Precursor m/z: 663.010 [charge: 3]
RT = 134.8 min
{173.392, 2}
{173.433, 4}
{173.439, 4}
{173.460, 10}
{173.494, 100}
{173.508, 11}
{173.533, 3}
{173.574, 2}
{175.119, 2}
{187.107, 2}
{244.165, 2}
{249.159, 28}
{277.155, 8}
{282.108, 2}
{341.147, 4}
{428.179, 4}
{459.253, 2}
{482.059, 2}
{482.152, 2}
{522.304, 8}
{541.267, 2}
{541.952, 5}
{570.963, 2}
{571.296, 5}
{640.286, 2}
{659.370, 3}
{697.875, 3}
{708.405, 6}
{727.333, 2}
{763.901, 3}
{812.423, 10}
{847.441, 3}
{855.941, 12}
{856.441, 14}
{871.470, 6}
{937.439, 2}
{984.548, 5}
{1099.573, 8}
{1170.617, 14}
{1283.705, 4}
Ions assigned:
175.119  y1
249.159  a2
277.155  b2
341.147  int PDQ
428.179  int SPDQ
522.304  y4
541.952  y13^3
570.963  y14^3
697.875  y11-NH3^2
708.405  y5
763.901  y12^2
812.423  y13^2
855.941  y14^2
856.441  y14^2+i
871.470  y6
984.548  y7
1099.573  y8
1170.617  y9
1283.705  y10
Interpretation: YISPDQLADLYK[Carboxymethyl]SFIR
How sure: 0.75
Neutral mass: 1986.008 Da

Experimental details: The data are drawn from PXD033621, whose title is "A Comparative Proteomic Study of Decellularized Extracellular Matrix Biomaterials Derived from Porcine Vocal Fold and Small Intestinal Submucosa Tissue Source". Sample origin: Sus scrofa. Conditions of this sample: material: vocal fold; treatment: native (not decellularized). Proteolytic enzyme: trypsin. Instrument of acquisition: Orbitrap Fusion.